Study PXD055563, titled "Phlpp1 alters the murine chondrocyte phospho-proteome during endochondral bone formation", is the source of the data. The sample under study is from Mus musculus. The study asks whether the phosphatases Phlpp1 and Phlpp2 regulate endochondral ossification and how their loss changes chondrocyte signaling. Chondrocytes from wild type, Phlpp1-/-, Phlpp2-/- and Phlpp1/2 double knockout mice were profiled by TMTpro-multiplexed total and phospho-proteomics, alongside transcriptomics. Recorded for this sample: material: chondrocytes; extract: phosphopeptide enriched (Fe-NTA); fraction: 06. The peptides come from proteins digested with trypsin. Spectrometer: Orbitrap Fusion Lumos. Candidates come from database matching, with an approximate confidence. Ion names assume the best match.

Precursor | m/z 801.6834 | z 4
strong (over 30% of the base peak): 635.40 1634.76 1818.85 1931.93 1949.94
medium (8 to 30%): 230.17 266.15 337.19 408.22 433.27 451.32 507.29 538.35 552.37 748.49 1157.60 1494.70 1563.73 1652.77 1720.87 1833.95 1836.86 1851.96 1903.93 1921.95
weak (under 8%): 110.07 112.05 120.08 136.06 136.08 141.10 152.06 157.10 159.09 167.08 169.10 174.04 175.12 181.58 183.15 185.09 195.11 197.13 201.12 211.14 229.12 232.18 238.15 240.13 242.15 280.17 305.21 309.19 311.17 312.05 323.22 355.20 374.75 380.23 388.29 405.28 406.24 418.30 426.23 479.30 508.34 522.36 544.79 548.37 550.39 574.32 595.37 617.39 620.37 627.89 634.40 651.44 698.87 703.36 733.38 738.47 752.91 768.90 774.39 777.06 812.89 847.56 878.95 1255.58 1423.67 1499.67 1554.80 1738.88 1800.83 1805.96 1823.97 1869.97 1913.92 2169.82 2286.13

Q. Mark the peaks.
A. 451.32: y1 +K(tmtpro), 538.35: y2 +S, 635.40: y3 +P, 748.49: y4 +L, 374.75: y4++, 847.56: y5 +V, 627.89: y10++, 433.27: b1 +(tmtpro)-Q, 544.79: b6++, 1255.58: b7 +S(ph), 1423.67: b9 +PA, 1494.70: b10 +A, 1652.77: b12 +SA, 1836.86: b14 +PS, 1949.94: b15 +L, 2286.13: b19, 617.39: y3-H2O, 1157.60: b7-H3PO4, 698.87: b10-H3PO4++, 1563.73: b11-H2O, 1554.80: b12-H3PO4, 1634.76: b12-H2O, 1738.88: b14-H3PO4, 1818.85: b14-H2O, 1851.96: b15-H3PO4, 1931.93: b15-H2O, 405.28: a1, 1921.95: a15, 141.10: internal PA-CO, 157.10: internal PS-CO, 167.08: internal PS-H2O, 169.10: internal PA, 183.15: internal LP-CO, 185.09: internal PS, 195.11: internal PP, 201.12: internal SL, 211.14: internal LP, 240.13: internal PAA, 242.15: internal AAV, 266.15: internal PPA, 311.17: internal PAAA, 337.19: internal PPAA, 408.22: internal PPAAA, 507.29: internal PPAAAV, 159.09: imm(W), 305.21: cleaved tag

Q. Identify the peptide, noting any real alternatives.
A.
1. (tmtpro)-QPSWERS(ph)PAASAPSLPPAAAVLPSK(tmtpro) [0.95]